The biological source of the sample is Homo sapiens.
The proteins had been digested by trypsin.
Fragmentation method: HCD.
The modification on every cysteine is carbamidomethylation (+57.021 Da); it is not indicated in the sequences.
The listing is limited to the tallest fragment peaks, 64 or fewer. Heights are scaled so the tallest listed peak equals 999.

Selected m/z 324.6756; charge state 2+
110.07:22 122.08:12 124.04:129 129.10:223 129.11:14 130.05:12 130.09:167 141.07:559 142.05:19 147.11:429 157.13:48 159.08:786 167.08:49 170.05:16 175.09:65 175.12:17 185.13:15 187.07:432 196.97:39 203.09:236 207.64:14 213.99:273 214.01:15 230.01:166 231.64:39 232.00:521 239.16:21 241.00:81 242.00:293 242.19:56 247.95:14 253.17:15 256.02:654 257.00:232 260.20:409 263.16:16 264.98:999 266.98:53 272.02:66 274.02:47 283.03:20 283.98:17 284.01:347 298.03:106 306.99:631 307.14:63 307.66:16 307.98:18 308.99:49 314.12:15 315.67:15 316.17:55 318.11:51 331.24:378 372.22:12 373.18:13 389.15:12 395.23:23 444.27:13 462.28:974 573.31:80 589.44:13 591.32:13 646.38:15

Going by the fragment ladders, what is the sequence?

Precursor neutral mass is 647.337 Da (m/z 324.6756, charge state 2+).

y series | from C-terminus | start H2O + H+ (19.018):
y1 147.11: +128.09 = K
y2 260.20: +113.09 = L/I
y3 331.24: +71.04 = A
y4 462.28: +131.04 = M
y5 591.32: +129.04 = E
From: last y ion; to: whole peptide (MH+); difference: 57.02 = G

b fragments, read from the N-terminus, starting with one proton (1.007):
b? 187.07: +186.06 = maybe W, or A + D, or E + G; order not shown
b? 318.11: +131.04 = M
b? 389.15: +71.04 = A
Between the last b ion and the whole peptide (MH+ - H2O): 241.18 = maybe K + L/I; order not shown

The matched sequence, GEMALK, has a theoretical mass of 647.331 Da. Telling L from I takes more than these masses.

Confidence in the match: 98%
Fragment annotation:
462.28: y4
159.08: a2
187.07: b2
147.11: y1
260.20: y2
331.24: y3
129.10: y1-H2O
130.09: y1-NH3
573.31: y5-H2O
242.19: y2-H2O
316.17: int MAL
318.11: b3
231.64: y4^2
315.67: p-H2O^2
591.32: y5
444.27: y4-H2O
389.15: b4